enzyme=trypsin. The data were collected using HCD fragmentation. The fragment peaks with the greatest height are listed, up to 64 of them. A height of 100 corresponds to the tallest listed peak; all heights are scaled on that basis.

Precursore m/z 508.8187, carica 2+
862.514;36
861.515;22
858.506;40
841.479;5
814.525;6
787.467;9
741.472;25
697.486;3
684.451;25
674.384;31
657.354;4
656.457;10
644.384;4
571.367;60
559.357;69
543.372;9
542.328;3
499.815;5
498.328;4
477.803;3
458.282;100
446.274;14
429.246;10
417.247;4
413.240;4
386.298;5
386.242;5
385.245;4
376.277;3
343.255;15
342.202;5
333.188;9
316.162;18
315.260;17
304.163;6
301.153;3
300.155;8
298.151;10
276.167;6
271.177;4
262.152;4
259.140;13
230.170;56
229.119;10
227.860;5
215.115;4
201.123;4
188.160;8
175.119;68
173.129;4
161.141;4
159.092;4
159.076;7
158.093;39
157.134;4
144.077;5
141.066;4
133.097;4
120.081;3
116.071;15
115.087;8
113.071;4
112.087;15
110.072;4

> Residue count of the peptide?
Number of residues: 7.

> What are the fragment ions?
112.087 -> R-NH3 immonium; 141.066 -> internal GT-H2O; 158.093 -> y1-NH3; 159.076 -> internal GT; 175.119 -> y1; 201.123 -> internal DL-CO; 229.119 -> internal DL; 230.170 -> whole tag; 259.140 -> y2-NH3; 271.177 -> y5-H2O(2+); 276.167 -> y2; 315.260 -> a1; 316.162 -> y3-NH3; 333.188 -> y3; 342.202 -> internal DLL; 343.255 -> b1; 385.245 -> internal LLGT; 429.246 -> y4-NH3; 446.274 -> y4; 458.282 -> b2; 499.815 -> parent-H2O(2+); 542.328 -> y5-NH3; 543.372 -> a3; 559.357 -> y5; 571.367 -> b3; 656.457 -> a4; 657.354 -> y6-NH3; 674.384 -> y6; 684.451 -> b4; 741.472 -> b5

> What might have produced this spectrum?
(tmt)-IDLLGTR
Confidence: 0.90
Alternative assignments: none

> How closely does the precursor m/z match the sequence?
The m/z should be 508.8187 in theory, so the error is 0.0 ppm.